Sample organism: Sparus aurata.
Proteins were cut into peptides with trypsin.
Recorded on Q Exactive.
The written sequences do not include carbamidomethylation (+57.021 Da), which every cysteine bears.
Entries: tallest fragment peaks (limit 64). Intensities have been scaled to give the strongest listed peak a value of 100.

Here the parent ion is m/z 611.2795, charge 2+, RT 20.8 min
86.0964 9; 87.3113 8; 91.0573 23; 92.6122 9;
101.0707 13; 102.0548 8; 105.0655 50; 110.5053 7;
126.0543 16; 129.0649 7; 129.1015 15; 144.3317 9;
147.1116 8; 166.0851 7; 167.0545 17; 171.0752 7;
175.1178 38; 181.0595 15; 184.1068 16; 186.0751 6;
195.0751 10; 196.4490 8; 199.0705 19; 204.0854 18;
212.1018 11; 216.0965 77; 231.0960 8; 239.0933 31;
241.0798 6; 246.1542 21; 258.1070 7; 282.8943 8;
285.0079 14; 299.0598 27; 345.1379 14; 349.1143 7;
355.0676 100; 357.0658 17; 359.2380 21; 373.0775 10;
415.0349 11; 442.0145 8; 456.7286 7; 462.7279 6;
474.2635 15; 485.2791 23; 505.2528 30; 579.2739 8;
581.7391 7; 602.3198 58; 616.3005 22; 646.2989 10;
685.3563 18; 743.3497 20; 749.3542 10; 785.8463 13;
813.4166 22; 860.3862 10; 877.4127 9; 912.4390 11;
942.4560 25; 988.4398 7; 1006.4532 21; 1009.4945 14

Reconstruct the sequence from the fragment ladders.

From precursor m/z 611.2795 and charge 2+, the neutral mass comes to 1220.544 Da.

y fragments, read from the C-terminus, starting with one water and one proton (19.018):
y1 175.1178: +156.1000 = R
y2 246.1542: +71.0364 = A
y3 359.2380: +113.0838 = L/I
y4 474.2635: +115.0255 = D
y 602.3198: +128.0563 = a gap that fits Q, or A + G (order open)
y 749.3542: +147.0344 = M(+15.99)
y 877.4127: +128.0585 = Q
y 1006.4532: +129.0405 = E
How far from the last y ion to MH+? 215.10 = a gap that fits N + T, or Q + S (order open)

Series: b; read from: N-terminus; start: a proton (1.007):
b2 216.0965: +215.0892 = a gap that fits N + T, or Q + S (order open)
b3 345.1379: +129.0414 = E

What the steps support is (215.0892 Da)EQM[Oxidation](128.0563 Da)DLAR; they leave the rest open. Any L could be I.

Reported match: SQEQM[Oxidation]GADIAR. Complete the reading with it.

SQ accounts for the 215.0892 gap (calc. 215.091).
GA accounts for the 128.0563 gap (calc. 128.059).
The whole peptide comes to 1220.546 Da, against 1220.544 measured.

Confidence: near certain
Identified fragments:
imm(L/I) 86.0964
imm(Q) 101.0707
imm(E) 102.0548
y1 175.1178
b2-17 199.0705
b2 216.0965
y2 246.1542
b3 345.1379
y3 359.2380
y4 474.2635
precursor-64^2+ 579.2739
y6 602.3198
y7-64 685.3563
y7 749.3542
y8-64 813.4166
y8-17 860.3862
y8 877.4127
y9-64 942.4560
y9-18 988.4398
y9 1006.4532